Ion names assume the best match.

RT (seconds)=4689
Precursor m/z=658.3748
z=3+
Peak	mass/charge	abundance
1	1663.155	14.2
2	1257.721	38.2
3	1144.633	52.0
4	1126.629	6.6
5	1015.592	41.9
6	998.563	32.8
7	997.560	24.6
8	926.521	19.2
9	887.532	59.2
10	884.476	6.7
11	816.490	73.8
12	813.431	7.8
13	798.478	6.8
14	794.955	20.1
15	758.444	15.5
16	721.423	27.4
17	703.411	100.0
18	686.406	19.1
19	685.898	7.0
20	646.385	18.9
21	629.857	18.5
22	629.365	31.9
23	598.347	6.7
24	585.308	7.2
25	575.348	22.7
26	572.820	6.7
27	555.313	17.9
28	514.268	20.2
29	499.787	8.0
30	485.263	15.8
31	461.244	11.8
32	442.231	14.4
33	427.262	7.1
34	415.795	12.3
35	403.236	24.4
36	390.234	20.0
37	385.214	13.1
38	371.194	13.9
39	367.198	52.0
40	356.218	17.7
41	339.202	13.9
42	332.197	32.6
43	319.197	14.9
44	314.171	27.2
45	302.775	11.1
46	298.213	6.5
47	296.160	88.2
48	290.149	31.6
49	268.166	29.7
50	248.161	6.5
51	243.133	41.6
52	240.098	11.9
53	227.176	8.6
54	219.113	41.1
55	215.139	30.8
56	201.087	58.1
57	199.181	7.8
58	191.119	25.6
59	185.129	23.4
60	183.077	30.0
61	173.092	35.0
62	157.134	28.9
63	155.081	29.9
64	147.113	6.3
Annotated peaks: 147.113 y1+ | 157.134 internal-AL-CO | 173.092 a2+ | 183.077 b2-H2O+ | 185.129 internal-AL | 191.119 internal-AF-CO | 199.181 internal-IL-CO | 201.087 b2+ | 215.139 internal-LE-CO | 219.113 internal-AF | 227.176 internal-IL | 243.133 internal-LE | 248.161 y2+ | 290.149 internal-AFA | 296.160 b3-H2O+ | 298.213 internal-AIL | 314.171 b3+ | 319.197 y3+ | 332.197 internal-LAF | 356.218 internal-ILE | 367.198 b4-H2O+ | 371.194 internal-LEQ | 385.214 b4+ | 390.234 y4+ | 403.236 internal-ALAF | 442.231 internal-LEQA | 499.787 y10-NH3++ | 514.268 b5-H2O+ | 572.820 y11++ | 575.348 y5+ | 585.308 b6-H2O+ | 629.365 y12++ | 646.385 y6+ | 685.898 y13++ | 703.411 y7+ | 721.423 y14++ | 794.955 y15++ | 798.478 y8-H2O+ | 816.490 y8+ | 887.532 y9+ | 998.563 y10-NH3+ | 1015.592 y10+ | 1126.629 y11-H2O+ | 1144.633 y11+ | 1257.721 y12+
Peptide call: EALAFAILEQALGAK(+57.02)AATK, probability 90%
Modified residues: carbamidomethylation on K15
Elemental formula: C89H149N23O27
Calculated monoisotopic mass: 1972.0993 Da
Explained intensity: 81%
Backbone bonds with an ion: 17 of 18
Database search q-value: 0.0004
From protein: AT02348p (UQCR-C2, Q9VV75)
Protein's organism: Drosophila melanogaster
Neutral mass: 1972.103 Da
Order not shown by the fragments: E1-A2

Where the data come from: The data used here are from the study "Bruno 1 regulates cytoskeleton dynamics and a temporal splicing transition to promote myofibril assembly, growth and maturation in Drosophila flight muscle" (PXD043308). Organism of origin: Drosophila melanogaster. Conditions of this sample: material: flight muscle. Proteolytic enzyme: trypsin. Instrument: Q Exactive HF (fragmentation by HCD).